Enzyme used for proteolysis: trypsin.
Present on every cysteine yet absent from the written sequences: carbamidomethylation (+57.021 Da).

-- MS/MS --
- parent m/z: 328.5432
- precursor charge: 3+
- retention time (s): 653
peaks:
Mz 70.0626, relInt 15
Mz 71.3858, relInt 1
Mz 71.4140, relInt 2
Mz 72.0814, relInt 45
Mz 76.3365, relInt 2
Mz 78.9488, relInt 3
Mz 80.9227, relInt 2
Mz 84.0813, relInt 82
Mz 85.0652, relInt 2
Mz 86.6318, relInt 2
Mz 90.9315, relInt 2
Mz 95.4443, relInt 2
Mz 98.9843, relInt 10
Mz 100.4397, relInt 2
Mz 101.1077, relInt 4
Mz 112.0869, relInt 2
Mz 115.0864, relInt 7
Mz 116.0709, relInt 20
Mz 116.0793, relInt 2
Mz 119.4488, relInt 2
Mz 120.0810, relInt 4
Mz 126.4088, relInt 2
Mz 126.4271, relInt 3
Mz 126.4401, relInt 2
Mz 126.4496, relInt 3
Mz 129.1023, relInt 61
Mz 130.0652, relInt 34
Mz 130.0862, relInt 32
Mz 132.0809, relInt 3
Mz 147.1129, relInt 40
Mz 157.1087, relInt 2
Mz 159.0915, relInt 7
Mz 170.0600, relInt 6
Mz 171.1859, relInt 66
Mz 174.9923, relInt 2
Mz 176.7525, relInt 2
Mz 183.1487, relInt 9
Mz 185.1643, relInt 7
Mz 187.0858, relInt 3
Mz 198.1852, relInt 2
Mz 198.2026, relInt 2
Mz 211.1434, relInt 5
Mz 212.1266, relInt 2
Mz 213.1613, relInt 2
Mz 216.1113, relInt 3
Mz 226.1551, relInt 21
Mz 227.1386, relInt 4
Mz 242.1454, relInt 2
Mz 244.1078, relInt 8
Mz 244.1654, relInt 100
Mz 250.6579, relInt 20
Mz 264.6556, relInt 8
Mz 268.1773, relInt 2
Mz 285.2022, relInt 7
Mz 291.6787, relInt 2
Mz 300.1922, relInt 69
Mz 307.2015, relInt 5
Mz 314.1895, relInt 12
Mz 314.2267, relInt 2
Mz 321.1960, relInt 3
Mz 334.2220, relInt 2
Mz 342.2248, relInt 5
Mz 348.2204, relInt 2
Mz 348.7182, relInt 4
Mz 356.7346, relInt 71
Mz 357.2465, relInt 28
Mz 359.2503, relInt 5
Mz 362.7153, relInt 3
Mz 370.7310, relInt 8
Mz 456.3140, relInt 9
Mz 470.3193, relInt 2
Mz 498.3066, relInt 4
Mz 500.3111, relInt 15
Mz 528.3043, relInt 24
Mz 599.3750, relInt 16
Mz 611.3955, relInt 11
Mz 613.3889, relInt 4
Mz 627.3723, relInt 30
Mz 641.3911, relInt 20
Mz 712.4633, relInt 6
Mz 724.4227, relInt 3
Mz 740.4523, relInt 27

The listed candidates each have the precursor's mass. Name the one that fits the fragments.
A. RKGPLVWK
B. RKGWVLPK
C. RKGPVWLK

B fits best. The matched b and y ions number 3 for A, 12 for B and 5 for C.

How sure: 0.99
Peak assignments: {"72.0814": "immonium V", "84.0813": "immonium K-NH3", "101.1077": "immonium K", "112.0869": "immonium R-NH3", "129.1023": "y1-H2O", "130.0862": "y1-NH3", "147.1129": "y1", "159.0915": "immonium W", "226.1551": "y2-H2O", "227.1386": "y2-NH3", "244.1654": "y2", "264.6556": "b4(2+)", "268.1773": "b2-NH3", "285.2022": "b2", "314.1895": "b5(2+)", "314.2267": "a3", "342.2248": "b3", "357.2465": "y3", "370.7310": "b6(2+)", "456.3140": "y4", "500.3111": "a4", "528.3043": "b4", "599.3750": "a5", "627.3723": "b5", "712.4633": "a6", "740.4523": "b6"}